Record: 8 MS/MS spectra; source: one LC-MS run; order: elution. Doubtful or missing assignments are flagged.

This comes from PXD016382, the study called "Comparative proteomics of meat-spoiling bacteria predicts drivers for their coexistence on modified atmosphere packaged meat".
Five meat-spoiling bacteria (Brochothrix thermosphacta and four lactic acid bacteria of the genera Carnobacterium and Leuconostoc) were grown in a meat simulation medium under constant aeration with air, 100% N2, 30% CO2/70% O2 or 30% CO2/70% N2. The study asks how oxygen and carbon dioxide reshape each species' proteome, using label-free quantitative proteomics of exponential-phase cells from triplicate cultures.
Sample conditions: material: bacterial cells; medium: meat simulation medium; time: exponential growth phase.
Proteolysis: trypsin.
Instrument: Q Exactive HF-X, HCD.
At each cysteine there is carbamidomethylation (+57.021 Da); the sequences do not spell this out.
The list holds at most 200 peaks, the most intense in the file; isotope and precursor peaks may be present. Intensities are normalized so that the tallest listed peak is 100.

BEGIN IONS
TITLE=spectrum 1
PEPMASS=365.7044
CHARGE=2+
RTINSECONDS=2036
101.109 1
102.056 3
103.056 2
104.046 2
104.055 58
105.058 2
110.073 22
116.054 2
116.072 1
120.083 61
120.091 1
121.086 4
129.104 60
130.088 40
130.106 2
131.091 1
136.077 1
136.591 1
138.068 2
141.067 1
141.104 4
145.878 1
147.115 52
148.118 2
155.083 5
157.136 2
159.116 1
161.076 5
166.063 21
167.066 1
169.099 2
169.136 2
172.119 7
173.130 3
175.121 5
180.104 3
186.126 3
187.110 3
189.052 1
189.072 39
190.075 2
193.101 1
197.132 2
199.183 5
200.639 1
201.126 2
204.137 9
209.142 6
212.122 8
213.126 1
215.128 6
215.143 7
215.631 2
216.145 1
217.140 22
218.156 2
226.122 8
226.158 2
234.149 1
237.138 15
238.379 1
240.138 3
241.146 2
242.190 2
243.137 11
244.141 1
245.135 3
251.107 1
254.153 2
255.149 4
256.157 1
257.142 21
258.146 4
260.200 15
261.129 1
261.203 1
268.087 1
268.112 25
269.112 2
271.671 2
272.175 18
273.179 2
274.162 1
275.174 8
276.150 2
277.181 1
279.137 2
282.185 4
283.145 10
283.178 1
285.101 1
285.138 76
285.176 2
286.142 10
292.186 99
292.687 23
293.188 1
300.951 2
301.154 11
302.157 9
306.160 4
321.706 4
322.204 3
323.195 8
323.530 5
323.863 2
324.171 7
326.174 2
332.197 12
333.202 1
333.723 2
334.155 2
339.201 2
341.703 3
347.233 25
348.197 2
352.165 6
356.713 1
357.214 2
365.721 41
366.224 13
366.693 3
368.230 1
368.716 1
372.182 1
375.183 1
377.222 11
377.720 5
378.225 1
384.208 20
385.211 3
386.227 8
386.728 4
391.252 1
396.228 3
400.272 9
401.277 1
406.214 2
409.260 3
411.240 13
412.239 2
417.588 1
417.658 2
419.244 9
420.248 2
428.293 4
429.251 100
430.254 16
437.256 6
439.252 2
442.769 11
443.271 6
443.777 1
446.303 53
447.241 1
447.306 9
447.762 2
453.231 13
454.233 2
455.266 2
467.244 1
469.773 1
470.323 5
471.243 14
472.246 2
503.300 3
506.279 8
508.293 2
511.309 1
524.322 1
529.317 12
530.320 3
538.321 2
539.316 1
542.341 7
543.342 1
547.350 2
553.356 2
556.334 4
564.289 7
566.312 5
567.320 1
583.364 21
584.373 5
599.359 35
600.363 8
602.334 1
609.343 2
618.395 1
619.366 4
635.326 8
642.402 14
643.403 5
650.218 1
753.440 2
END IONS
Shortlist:
1. MGLPGAGK (99%)
Molecular formula: C31H55N9O9S; Calculated mass: 729.3843 Da; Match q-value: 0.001; Cleavage: one end was not made by the enzyme
Peak assignments: 101.109 is Imm-K | 104.055 is Imm-M | 105.058 is Imm-M 13C | 129.104 is y1-H2O | 130.088 is y1-NH3 | 130.106 is y1-H2O 13C | 131.091 is y1-NH3 13C | 147.115 is y1 | 148.118 is y1 13C | 161.076 is a2 | 186.126 is y2-H2O | 187.110 is y2-NH3 | 189.072 is b2 | 190.075 is b2 13C | 204.137 is y2 | 215.128 is y5^2+ | 215.631 is y5^2+ 13C | 226.122 is PGA internal | 271.671 is y6^2+ | 274.162 is a3 | 275.174 is y3 | 283.145 is PGAG internal | 332.197 is y4 | 333.202 is y4 13C | 429.251 is y5 | 430.254 is y5 13C | 542.341 is y6 | 543.342 is y6 13C | 599.359 is y7 | 600.363 is y7 13C

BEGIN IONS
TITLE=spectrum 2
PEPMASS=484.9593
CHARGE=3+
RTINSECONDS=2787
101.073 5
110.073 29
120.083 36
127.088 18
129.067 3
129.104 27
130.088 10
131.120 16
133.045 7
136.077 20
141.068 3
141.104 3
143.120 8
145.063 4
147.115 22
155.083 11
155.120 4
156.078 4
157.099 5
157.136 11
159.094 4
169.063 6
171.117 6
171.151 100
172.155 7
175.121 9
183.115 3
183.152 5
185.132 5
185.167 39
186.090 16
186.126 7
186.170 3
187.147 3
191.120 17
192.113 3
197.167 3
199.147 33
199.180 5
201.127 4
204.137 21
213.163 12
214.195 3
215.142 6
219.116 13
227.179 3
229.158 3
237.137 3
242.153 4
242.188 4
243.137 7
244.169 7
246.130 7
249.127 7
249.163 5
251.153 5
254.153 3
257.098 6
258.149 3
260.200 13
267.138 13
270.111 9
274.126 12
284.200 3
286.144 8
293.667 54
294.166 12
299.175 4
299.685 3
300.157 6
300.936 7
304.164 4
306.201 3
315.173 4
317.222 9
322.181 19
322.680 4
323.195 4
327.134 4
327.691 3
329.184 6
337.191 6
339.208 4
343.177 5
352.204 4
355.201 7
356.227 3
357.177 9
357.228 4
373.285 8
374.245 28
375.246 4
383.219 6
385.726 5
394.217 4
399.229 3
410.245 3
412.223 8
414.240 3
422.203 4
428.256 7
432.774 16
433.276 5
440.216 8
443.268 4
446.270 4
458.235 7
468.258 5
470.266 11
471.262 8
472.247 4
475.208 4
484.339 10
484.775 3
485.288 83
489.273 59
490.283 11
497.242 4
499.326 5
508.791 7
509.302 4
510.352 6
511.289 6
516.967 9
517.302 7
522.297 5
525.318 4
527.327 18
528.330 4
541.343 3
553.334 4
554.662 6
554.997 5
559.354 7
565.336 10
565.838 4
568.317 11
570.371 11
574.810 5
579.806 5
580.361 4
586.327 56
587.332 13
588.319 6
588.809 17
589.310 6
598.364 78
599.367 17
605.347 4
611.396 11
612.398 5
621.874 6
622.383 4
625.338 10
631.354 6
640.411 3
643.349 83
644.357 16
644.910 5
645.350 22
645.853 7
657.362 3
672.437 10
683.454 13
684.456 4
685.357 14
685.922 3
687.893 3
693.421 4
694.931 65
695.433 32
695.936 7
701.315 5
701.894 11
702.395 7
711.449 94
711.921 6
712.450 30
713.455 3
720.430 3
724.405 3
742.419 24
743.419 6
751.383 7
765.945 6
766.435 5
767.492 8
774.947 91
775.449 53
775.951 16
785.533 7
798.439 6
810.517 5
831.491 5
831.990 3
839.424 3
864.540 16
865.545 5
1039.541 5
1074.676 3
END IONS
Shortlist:
1. KLDAVALVGPN(deam)GIGK (99%)
Molecular formula: C65H113N17O20; Calculated mass: 1451.8348 Da; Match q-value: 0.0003
Peak assignments: 129.104 is y1-H2O | 130.088 is y1-NH3 | 147.115 is y1 | 186.126 is y2-H2O | 204.137 is y2 | 214.195 is a2 | 242.153 is AVA internal | 242.188 is b2 | 254.153 is VGP internal | 270.111 is GPN(deam) internal | 284.200 is VAL internal | 286.144 is DAV internal | 293.667 is y6^2+ | 294.166 is y6^2+ 13C | 299.685 is b6^2+ | 300.157 is LDA internal | 317.222 is y3 | 322.181 is y7^2+ | 322.680 is y7^2+ 13C | 327.134 is GPN(deam)G internal | 339.208 is b3-H2O | 356.227 is b7^2+ | 374.245 is y4 | 375.246 is y4 13C | 399.229 is LDAV internal | 410.245 is b4-H2O | 428.256 is b4 | 472.247 is y5-NH3 | 489.273 is y5 | 527.327 is b5 | 528.330 is b5 13C | 570.371 is a6 | 586.327 is y6 | 587.332 is y6 13C | 598.364 is b6 | 599.367 is b6 13C | 643.349 is y7 | 644.357 is y7 13C | 683.454 is a7 | 684.456 is a7 13C | 711.449 is b7 | 712.450 is b7 13C | 713.455 is b7 13C2 | 742.419 is y8 | 743.419 is y8 13C | 810.517 is b8

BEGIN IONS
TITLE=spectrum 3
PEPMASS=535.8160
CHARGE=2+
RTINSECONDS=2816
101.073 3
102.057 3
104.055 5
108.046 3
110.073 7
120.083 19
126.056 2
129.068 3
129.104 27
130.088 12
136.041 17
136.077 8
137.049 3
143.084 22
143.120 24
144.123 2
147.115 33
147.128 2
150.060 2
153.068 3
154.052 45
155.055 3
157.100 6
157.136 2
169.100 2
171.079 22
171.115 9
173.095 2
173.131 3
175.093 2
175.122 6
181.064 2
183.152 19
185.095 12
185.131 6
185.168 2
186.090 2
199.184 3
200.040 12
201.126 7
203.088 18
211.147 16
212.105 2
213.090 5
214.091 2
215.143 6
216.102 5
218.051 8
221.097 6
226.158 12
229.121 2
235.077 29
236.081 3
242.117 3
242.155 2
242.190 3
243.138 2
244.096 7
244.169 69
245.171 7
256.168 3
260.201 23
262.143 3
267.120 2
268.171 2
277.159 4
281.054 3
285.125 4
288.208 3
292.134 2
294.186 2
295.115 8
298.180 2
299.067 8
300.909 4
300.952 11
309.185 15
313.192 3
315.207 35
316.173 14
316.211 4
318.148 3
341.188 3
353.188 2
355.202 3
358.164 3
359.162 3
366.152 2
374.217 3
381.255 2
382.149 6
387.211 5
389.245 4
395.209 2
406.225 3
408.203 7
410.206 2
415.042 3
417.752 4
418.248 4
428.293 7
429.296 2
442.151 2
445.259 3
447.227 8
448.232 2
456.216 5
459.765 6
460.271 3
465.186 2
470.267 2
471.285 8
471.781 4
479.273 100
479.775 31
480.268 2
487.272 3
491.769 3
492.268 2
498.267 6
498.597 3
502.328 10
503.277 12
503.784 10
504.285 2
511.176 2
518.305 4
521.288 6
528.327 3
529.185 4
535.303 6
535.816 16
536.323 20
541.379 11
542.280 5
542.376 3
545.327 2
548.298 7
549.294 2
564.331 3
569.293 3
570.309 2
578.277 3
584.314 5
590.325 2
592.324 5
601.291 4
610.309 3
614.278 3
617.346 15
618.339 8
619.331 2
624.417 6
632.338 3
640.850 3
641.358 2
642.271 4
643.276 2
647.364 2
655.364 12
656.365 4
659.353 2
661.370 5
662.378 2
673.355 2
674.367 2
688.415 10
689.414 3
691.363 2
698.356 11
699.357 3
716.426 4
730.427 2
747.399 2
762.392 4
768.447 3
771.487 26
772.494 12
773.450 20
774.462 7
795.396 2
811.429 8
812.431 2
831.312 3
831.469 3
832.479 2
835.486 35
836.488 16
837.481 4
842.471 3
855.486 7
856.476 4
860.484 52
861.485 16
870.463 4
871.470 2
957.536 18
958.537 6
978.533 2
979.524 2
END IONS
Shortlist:
1. LPSGVDIEIK (99%)
Molecular formula: C48H83N11O16; Calculated mass: 1069.6019 Da; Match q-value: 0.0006; Cleavage: one end was not made by the enzyme
Peak assignments: 102.057 is Imm-E | 129.104 is y1-H2O | 130.088 is y1-NH3 | 147.115 is y1 | 183.152 is a2 | 211.147 is b2 | 242.117 is PSG internal | 242.190 is y2-H2O | 260.201 is y2 | 298.180 is b3 | 309.185 is y5^2+ | 341.188 is PSGV internal | 355.202 is b4 | 358.164 is DIE internal | 359.162 is SGVD internal | 389.245 is y3 | 456.216 is PSGVD internal | 470.267 is y9-H2O^2+ | 479.273 is y9^2+ | 479.775 is y9^2+ 13C | 502.328 is y4 | 535.816 is precursor^2+ | 716.426 is y6 | 773.450 is y7 | 811.429 is b8 | 812.431 is b8 13C | 842.471 is y8-H2O | 860.484 is y8 | 861.485 is y8 13C | 957.536 is y9 | 958.537 is y9 13C

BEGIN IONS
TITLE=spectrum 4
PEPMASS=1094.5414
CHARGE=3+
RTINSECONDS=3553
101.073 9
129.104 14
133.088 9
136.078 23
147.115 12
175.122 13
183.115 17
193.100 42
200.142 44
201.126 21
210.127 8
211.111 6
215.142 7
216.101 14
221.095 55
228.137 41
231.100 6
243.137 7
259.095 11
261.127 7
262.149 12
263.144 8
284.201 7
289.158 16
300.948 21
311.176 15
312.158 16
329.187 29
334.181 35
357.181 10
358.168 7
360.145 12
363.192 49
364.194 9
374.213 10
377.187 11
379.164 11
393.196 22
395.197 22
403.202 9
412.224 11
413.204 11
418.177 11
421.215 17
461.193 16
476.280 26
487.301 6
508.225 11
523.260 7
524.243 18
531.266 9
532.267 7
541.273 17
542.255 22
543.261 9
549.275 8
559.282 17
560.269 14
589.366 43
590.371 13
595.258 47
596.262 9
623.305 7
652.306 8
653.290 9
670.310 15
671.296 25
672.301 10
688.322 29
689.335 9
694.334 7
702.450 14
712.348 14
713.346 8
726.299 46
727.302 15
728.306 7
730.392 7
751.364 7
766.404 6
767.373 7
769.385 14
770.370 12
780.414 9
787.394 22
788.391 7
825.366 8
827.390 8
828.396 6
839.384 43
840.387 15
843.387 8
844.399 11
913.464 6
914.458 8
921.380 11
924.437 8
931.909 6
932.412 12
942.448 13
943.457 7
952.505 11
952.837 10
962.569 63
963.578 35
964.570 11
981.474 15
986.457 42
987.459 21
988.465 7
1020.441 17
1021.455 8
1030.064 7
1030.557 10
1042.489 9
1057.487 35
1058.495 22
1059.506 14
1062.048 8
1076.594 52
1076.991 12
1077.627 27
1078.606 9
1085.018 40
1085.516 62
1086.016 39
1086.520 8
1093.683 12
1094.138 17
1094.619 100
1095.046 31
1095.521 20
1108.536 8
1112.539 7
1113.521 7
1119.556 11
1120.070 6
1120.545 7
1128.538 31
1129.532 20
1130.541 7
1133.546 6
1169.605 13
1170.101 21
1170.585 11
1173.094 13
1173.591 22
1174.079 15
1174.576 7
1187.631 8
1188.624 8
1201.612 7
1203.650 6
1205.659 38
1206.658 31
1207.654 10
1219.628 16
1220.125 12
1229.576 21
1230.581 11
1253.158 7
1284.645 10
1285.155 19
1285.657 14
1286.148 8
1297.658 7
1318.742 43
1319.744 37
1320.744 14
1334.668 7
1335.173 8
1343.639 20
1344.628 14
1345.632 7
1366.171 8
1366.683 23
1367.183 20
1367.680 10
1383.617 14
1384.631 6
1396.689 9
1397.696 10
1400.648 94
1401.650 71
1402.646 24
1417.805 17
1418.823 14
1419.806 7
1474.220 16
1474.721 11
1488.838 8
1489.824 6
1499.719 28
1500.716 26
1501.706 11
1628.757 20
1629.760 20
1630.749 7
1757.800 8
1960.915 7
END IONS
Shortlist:
1. GYLSQYMVTDN(deam)DKM(ox)EAVLENPYILITDK with an M+1 precursor (90%)
Molecular formula: C145H226N32O50S2; Calculated mass: 3279.5567 Da
Peak assignments: 101.073 is Imm-Q | 129.104 is y1-H2O | 136.078 is Imm-Y | 147.115 is y1 | 193.100 is a2 | 221.095 is b2 | 284.201 is AVL internal | 311.176 is LSQ-H2O internal | 329.187 is LSQ internal | 334.181 is b3 | 357.181 is LEN internal | 363.192 is y3 | 364.194 is YLS internal | 374.213 is PYI internal | 379.164 is SQY internal | 403.202 is b4-H2O | 421.215 is b4 | 476.280 is y4 | 487.301 is PYIL internal | 531.266 is b5-H2O | 532.267 is b5-H2O 13C | 549.275 is b5 | 589.366 is y5 | 590.371 is y5 13C | 694.334 is b6-H2O | 702.450 is y6 | 712.348 is b6 | 713.346 is b6 13C | 825.366 is b7-H2O | 843.387 is b7 | 914.458 is a8 | 924.437 is b8-H2O | 932.412 is b16^2+ | 942.448 is b8 | 943.457 is b8 13C | 962.569 is y8 | 963.578 is y8 13C | 1062.048 is y18^2+ | 1119.556 is y19^2+ | 1205.659 is y10 | 1206.658 is y10 13C | 1207.654 is y10 13C2 | 1219.628 is y21^2+ | 1220.125 is y21^2+ 13C | 1285.155 is y22^2+ | 1285.657 is y22^2+ 13C | 1286.148 is y22^2+ 13C2 | 1318.742 is y11 | 1319.744 is y11 13C | 1320.744 is y11 13C2 | 1334.668 is y23-CH4SO^2+ | 1335.173 is y23-CH4SO^2+ 13C | 1366.683 is y23^2+ | 1367.183 is y23^2+ 13C | 1367.680 is y23^2+ 13C2 | 1417.805 is y12 | 1474.220 is y25^2+ | 1474.721 is y25^2+ 13C | 1488.838 is y13

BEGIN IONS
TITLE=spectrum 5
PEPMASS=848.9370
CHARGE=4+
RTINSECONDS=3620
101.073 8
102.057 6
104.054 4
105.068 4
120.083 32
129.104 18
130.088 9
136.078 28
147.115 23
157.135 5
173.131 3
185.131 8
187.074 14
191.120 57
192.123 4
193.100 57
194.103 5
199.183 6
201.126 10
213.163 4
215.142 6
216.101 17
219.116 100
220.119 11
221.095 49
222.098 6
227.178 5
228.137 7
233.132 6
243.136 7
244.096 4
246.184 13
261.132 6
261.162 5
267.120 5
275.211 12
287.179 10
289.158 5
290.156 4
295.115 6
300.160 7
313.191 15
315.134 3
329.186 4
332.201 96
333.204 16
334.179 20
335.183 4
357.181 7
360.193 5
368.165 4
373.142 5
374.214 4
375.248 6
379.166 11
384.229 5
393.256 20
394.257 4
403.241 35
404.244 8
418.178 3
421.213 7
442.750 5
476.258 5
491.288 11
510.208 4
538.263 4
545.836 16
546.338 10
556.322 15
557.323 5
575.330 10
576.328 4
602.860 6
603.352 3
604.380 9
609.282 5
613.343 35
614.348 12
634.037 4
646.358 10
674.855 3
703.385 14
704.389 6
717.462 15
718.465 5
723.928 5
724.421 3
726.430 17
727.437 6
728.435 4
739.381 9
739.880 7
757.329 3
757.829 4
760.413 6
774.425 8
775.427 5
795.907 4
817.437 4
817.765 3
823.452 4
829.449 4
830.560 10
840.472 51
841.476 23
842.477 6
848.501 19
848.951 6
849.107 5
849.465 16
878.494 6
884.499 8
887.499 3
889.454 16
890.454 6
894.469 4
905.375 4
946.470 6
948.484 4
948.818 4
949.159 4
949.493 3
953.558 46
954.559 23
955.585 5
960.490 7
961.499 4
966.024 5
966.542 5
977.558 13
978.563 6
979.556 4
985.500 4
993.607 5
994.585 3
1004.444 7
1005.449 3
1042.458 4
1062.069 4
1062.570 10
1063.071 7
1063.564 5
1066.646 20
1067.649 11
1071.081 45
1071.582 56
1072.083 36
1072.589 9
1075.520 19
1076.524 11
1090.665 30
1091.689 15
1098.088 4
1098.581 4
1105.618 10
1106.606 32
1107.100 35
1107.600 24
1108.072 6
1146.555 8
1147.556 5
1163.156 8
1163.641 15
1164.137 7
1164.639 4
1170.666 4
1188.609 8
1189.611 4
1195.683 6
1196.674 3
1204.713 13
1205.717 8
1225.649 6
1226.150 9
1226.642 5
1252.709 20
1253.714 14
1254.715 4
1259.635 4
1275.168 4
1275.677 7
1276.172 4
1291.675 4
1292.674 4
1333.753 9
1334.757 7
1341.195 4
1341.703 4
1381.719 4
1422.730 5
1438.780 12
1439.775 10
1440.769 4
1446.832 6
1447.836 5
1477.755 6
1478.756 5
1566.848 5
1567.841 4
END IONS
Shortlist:
1. GYLSQYMVTDNDKMEAVLENPYILITDKK with an M+1 precursor (55%)
2. GYLSQYMVTDN(deam)DKMEAVLENPYILITDKK (30%)
Peak assignments for the first candidate: 101.073 is Imm-Q | 102.057 is Imm-E | 104.054 is Imm-M | 129.104 is y1-H2O | 130.088 is y1-NH3 | 136.078 is Imm-Y | 147.115 is y1 | 193.100 is a2 | 194.103 is a2 13C | 221.095 is b2 | 222.098 is b2 13C | 275.211 is y2 | 300.160 is EAV internal | 329.186 is LSQ internal | 334.179 is b3 | 335.183 is b3 13C | 357.181 is LEN internal | 374.214 is PYI internal | 379.166 is SQY internal | 421.213 is b4 | 491.288 is y4 | 510.208 is SQYM internal | 545.836 is y9^2+ | 546.338 is y9^2+ 13C | 602.860 is y10^2+ | 604.380 is y5 | 717.462 is y6 | 718.465 is y6 13C | 723.928 is y12^2+ | 817.437 is y21^3+ | 817.765 is y21^3+ 13C | 948.484 is y24^3+ | 948.818 is y24^3+ 13C | 949.159 is y24^3+ 13C2 | 949.493 is y24^3+ 13C3 | 993.607 is y8 | 1090.665 is y9 | 1204.713 is y10 | 1205.717 is y10 13C | 1225.649 is y21^2+ | 1226.150 is y21^2+ 13C | 1226.642 is y21^2+ 13C2 | 1275.168 is y22^2+ | 1275.677 is y22^2+ 13C | 1276.172 is y22^2+ 13C2 | 1333.753 is y11 | 1334.757 is y11 13C | 1446.832 is y12 | 1447.836 is y12 13C | 1477.755 is y25-NH3^2+

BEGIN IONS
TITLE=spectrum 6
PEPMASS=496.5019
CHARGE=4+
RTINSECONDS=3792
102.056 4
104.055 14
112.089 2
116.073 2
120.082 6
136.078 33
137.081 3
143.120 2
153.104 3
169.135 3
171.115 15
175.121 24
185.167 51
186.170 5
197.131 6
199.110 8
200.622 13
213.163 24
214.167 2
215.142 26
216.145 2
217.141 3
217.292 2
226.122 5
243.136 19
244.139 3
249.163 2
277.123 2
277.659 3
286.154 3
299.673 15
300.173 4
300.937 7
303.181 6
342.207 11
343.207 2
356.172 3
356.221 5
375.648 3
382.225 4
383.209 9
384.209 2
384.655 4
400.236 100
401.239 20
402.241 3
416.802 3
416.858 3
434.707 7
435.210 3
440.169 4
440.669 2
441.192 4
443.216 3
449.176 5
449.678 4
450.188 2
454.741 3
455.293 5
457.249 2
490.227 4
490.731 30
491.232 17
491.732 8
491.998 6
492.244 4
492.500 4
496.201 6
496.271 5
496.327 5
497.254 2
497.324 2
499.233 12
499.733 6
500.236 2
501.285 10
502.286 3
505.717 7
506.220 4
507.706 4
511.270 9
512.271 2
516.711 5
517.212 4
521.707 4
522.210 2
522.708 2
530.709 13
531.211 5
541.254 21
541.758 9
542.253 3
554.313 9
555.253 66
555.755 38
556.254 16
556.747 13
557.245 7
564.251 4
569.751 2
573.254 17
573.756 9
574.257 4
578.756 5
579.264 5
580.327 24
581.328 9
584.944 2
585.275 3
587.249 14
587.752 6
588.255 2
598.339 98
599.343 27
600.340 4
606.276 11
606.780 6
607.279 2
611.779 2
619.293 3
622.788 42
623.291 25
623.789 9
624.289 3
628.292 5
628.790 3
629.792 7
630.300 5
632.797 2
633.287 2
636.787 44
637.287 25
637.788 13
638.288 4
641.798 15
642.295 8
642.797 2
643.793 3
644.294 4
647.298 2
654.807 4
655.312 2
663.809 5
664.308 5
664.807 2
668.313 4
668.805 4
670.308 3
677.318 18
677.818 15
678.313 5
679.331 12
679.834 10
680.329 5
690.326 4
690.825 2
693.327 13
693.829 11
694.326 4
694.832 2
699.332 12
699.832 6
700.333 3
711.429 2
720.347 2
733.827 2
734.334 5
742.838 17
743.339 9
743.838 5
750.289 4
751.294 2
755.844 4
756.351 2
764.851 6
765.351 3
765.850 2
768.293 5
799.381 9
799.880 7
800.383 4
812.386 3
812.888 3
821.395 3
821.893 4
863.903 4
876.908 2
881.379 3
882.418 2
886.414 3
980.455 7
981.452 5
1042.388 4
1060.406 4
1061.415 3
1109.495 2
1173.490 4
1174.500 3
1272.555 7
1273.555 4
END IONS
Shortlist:
1. VLELMAAVDEYIPTPQR + a calcium ion in place of two protons (+37.947 Da) (site open) (90%)
Peak assignments: 102.056 is Imm-E | 104.055 is Imm-M | 112.089 is Imm-R-NH3 | 136.078 is Imm-Y | 137.081 is Imm-Y 13C | 143.120 is AV-CO internal | 171.115 is AV internal | 175.121 is y1 | 185.167 is a2 | 186.170 is a2 13C | 199.110 is PT internal | 200.622 is y3^2+ | 213.163 is b2 | 214.167 is b2 13C | 215.142 is LE-CO internal | 216.145 is LE-CO internal 13C | 226.122 is PQ internal | 243.136 is LE internal | 244.139 is LE internal 13C | 286.154 is y2-NH3 | 299.673 is y5^2+ | 300.173 is y5^2+ 13C | 303.181 is y2 | 342.207 is b3 | 343.207 is b3 13C | 356.221 is LEL internal | 382.225 is y3-H2O | 383.209 is y3-NH3 | 384.209 is y3-NH3 13C | 400.236 is y3 | 401.239 is y3 13C | 402.241 is y3 13C2 | 455.293 is b4 | 491.998 is precursor-H2O^4+ | 492.244 is precursor-NH3^4+ | 492.500 is precursor-NH3^4+ 13C | 501.285 is y4 | 502.286 is y4 13C | 569.751 is y9-H2O^2+ | 578.756 is y9^2+ | 580.327 is y5-H2O | 581.328 is y5-H2O 13C | 598.339 is y5 | 599.343 is y5 13C | 619.293 is y10-H2O^2+ | 628.292 is y10^2+ | 628.790 is y10^2+ 13C | 654.807 is y11-H2O^2+ | 655.312 is y11-H2O^2+ 13C | 663.809 is y11^2+ | 664.308 is y11^2+ 13C | 664.807 is y11^2+ 13C2 | 690.326 is y12-H2O^2+ | 690.825 is y12-H2O^2+ 13C | 699.332 is y12^2+ | 699.832 is y12^2+ 13C | 700.333 is y12^2+ 13C2 | 711.429 is y6 | 755.844 is y13-H2O^2+ | 756.351 is y13-H2O^2+ 13C | 764.851 is y13^2+ | 765.351 is y13^2+ 13C | 765.850 is y13^2+ 13C2 | 812.386 is y14-H2O^2+ | 812.888 is y14-H2O^2+ 13C | 821.395 is y14^2+ | 821.893 is y14^2+ 13C | 876.908 is y15-H2O^2+ | 980.455 is b9 | 981.452 is b9 13C | 1109.495 is b10 | 1272.555 is b11 | 1273.555 is b11 13C

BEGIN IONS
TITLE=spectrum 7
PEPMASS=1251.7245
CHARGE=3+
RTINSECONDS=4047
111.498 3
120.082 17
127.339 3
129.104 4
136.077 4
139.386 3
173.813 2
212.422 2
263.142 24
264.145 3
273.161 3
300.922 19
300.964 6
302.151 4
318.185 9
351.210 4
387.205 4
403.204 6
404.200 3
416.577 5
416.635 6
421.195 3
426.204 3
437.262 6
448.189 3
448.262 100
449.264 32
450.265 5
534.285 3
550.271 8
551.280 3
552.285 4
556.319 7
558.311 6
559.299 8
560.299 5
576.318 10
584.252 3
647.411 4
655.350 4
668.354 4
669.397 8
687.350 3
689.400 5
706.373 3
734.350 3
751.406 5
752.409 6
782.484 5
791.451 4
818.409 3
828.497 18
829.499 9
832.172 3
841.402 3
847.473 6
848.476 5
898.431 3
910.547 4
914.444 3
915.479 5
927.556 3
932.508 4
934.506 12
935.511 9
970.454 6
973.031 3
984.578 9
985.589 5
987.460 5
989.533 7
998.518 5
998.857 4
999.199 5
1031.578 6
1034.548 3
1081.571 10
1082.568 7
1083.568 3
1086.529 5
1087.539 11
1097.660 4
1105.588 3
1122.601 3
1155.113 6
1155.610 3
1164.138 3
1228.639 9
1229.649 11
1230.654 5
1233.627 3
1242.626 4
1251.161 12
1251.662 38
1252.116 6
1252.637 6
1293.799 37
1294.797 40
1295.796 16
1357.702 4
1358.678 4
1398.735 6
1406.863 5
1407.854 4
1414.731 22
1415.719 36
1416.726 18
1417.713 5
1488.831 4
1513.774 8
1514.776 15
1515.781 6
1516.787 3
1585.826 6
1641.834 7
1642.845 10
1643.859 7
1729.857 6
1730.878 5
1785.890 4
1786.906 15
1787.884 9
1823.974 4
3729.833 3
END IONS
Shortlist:
1. ASGLQVIIAGAGGAAHLPGMVAAQTTLPVIGVPIESAALK with an M+3 precursor (80%)
2. ASGLQVIIAGAGGAAHLPGMVAAQ(deam)TTLPVIGVPIESAALK with an M+2 precursor (10%)
Peak assignments for the first candidate: 129.104 is y1-H2O | 556.319 is b6 | 669.397 is b7 | 782.484 is b8 | 828.497 is y8 | 829.499 is y8 13C | 910.547 is b10 | 927.556 is y9 | 984.578 is y10 | 985.589 is y10 13C | 1097.660 is y11 | 1164.138 is b26-NH3^2+ | 1293.799 is y13 | 1294.797 is y13 13C | 1295.796 is y13 13C2 | 1357.702 is b16-NH3 | 1406.863 is y14

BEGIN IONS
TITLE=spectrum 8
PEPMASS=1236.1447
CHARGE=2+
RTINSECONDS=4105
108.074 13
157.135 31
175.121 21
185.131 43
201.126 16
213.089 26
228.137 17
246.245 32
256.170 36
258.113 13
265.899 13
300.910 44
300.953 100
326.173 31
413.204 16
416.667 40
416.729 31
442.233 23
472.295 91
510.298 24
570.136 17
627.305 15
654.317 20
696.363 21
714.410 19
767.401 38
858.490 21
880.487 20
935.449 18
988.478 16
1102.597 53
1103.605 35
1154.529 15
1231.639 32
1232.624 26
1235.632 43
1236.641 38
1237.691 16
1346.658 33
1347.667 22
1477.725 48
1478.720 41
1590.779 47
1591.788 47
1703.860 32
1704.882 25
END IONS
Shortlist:
1. ALAADPDIILMDEPFSALDPISR with an M+1 precursor (99%)
Molecular formula: C110H176N26O36S; Calculated mass: 2469.2461 Da; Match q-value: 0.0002
Peak assignments: 157.135 is a2 | 175.121 is y1 | 185.131 is b2 | 201.126 is IS internal | 213.089 is DP internal | 256.170 is b3 | 326.173 is PDI internal | 413.204 is DPIS internal | 442.233 is b5 | 472.295 is y4 | 654.317 is b7 | 767.401 is b8 | 858.490 is y8 | 880.487 is b9 | 1102.597 is y10 | 1103.605 is y10 13C | 1231.639 is y11 | 1346.658 is y12 | 1347.667 is y12 13C | 1477.725 is y13 | 1478.720 is y13 13C | 1590.779 is y14 | 1591.788 is y14 13C | 1703.860 is y15